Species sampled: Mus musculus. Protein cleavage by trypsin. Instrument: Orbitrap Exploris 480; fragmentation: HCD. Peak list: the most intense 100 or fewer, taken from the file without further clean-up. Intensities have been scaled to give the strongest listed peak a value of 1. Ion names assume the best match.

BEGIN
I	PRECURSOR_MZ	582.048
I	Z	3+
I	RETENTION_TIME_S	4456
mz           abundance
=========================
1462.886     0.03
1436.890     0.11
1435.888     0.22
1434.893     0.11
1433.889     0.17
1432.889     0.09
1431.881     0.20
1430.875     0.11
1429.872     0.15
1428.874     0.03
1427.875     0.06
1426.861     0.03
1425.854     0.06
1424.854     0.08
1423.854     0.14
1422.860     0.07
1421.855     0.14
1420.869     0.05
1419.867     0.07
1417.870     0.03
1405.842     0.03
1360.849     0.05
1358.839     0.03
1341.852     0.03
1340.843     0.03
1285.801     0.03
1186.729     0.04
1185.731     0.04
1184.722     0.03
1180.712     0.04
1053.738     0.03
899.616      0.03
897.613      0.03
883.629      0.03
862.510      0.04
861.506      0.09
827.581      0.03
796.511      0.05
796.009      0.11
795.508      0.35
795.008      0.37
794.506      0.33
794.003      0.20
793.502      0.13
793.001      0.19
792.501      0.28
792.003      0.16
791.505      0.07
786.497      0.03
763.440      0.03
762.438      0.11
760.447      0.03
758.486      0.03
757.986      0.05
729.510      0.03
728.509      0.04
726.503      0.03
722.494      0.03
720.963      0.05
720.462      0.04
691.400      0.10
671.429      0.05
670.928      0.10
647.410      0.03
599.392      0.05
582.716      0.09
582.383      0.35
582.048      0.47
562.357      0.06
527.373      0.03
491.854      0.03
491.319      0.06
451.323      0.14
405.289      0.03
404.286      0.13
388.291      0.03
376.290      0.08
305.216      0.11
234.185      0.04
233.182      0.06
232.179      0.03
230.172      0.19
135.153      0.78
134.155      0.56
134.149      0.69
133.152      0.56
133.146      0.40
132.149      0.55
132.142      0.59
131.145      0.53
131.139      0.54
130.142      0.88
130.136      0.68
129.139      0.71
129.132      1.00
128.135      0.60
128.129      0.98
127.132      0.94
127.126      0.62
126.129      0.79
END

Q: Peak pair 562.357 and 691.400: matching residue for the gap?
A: A gap of 129.043 fits glutamate (E), residue mass 129.043.

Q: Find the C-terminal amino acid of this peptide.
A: K = lysine.

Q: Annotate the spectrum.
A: 451.323 = y1, 883.629 = y2, 491.854 = y3++, 1053.738 = y4, 527.373 = y4++, 1340.843 = y7, 670.928 = y7++, 404.286 = b1, 491.319 = b2, 562.357 = b3, 691.400 = b4, 762.438 = b5, 861.506 = b6, 647.410 = b7++, 376.290 = a1, 582.048 = prec+++, 305.216 = intact tag, 126.129 = tag reporter, 127.126 = tag reporter, 127.132 = tag reporter, 128.129 = tag reporter, 128.135 = tag reporter, 129.132 = tag reporter, 129.139 = tag reporter, 130.136 = tag reporter, 130.142 = tag reporter, 131.139 = tag reporter, 131.145 = tag reporter, 132.142 = tag reporter, 132.149 = tag reporter, 133.146 = tag reporter, 133.152 = tag reporter, 134.149 = tag reporter, 134.155 = tag reporter, 135.153 = tag reporter, 405.289 = b1 M+1, 582.383 = prec+++ M+1, 582.716 = prec+++ M+2, 671.429 = y7++ M+1, 763.440 = b5 M+1, 862.510 = b6 M+1, 1341.852 = y7 M+1

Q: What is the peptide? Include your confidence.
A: (tmtpro)-VSAEAVK(tmtpro)K(tmtpro)
Estimated probability: 99%